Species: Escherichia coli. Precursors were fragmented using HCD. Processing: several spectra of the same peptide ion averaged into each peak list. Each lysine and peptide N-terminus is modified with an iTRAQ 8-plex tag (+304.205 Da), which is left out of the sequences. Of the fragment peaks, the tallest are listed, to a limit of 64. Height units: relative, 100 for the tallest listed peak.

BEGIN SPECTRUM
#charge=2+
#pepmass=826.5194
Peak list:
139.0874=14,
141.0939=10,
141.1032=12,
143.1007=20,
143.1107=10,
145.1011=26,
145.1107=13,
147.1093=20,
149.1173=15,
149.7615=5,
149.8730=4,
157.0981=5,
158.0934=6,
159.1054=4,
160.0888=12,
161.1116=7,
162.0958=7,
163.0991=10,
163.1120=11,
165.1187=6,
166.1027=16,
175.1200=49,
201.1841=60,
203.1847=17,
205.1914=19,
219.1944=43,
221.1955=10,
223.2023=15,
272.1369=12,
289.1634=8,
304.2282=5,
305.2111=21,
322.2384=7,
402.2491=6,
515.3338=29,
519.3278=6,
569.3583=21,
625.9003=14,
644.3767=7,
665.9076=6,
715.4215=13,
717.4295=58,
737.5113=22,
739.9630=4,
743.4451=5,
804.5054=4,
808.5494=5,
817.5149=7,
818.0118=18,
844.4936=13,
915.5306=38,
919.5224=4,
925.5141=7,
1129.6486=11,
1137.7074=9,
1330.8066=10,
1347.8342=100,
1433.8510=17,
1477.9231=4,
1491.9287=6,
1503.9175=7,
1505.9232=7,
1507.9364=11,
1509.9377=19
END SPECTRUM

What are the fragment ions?
ion	m/z
y1	175.1200
y8	915.5306
y4	515.3338
b1	737.5113
b5++	569.3583
cleaved tag	305.2111
precursor-NH3++	818.0118
b6++	625.9003
y7	844.4936
y2-NH3	272.1369
b5	1137.7074
y2	289.1634
precursor-H2O++	817.5149
y5	644.3767
y1-NH3	158.0934
y3	402.2491
b2	808.5494
y6	743.4451
b8	1477.9231

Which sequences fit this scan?
KATVELLNR - 0.99

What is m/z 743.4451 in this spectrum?
The peak at m/z 743.4451 belongs to y6, i.e. the last 6 residues (VELLNR), charge 1+.

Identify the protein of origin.
DNA protection during starvation protein (dps, P0ABT2), residues 27 to 35.

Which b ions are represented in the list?
b1, b2, b5, b6 and b8.